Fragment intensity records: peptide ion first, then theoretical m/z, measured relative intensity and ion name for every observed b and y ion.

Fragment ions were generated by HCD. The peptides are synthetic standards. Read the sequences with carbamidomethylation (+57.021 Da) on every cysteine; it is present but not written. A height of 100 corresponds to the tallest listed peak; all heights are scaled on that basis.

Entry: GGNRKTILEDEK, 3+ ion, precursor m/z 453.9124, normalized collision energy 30
115.050(4.00) b2
147.113(26.66) y1
276.155(68.02) y2
307.672(37.33) b6^2
364.214(26.66) b7^2
385.194(8.00) b4
391.182(16.00) y3
420.756(14.66) b8^2
485.277(9.33) b9^2
513.289(49.34) b5
520.225(32.01) y4
542.791(100.00) b10^2
607.312(6.67) b11^2
614.337(18.66) b6
623.344(10.67) y10^2
633.309(79.98) y5
727.421(20.00) b7
746.393(24.00) y6
847.441(6.67) y7

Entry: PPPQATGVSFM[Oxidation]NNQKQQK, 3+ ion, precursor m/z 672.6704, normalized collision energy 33
147.113(56.10) y1
195.113(36.60) b2
275.171(34.16) y2
387.217(14.64) y6^2
403.230(26.83) y3
420.224(24.39) b4
444.238(17.08) y7^2
491.261(21.96) b5
517.756(17.08) y8^2
531.325(41.48) y4
591.290(12.19) y9^2
592.309(12.19) b6
634.806(17.08) y10^2
649.330(29.27) b7
659.383(21.96) y5
748.399(51.22) b8
763.375(29.27) y13^2
773.426(29.27) y6
798.894(43.92) y14^2
835.431(51.22) b9
862.923(24.39) y15^2
887.469(65.87) y7
911.449(100.00) y16^2
959.976(19.52) y17^2
982.499(21.96) b10
1034.505(14.64) y8
1129.535(4.88) b11
1181.573(4.88) y9
1268.605(14.64) y10

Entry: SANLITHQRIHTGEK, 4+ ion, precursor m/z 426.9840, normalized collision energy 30
147.113(14.00) y1
159.076(32.01) b2
273.119(6.00) b3
276.155(3.00) y2
333.177(9.00) y3
369.201(5.00) b7^2
402.883(12.00) y10^3
420.738(3.00) y7^2
434.225(14.00) y4
440.577(13.00) y11^3
478.272(12.00) y12^3
484.767(13.00) y8^2
511.281(5.00) b9^2
516.286(6.00) y13^3
520.274(3.00) b14^3
539.966(3.00) y14^3
553.297(34.01) y9^2
571.283(6.00) y5
603.821(100.00) y10^2
636.352(6.00) b11^2
660.363(81.98) y11^2
684.367(3.00) y6
716.905(17.00) y12^2
773.926(2.00) y13^2
779.908(3.00) b14^2
840.469(2.00) y7
968.527(6.00) y8

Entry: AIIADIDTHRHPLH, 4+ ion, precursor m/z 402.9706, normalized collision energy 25
156.077(17.00) y1
185.128(23.00) b2
299.832(4.00) y7^3
330.190(2.00) y5^2
366.214(7.00) y3
375.869(5.00) y9^3
398.720(2.00) y6^2
414.211(4.00) y10^3
437.890(22.00) y11^3
449.244(8.00) y7^2
475.585(18.01) y12^3
506.757(9.00) y8^2
553.801(23.00) b10^2
563.299(18.99) y9^2
620.813(64.01) y10^2
622.331(2.00) b11^2
656.331(100.00) y11^2
659.374(2.00) y5
712.873(3.00) y12^2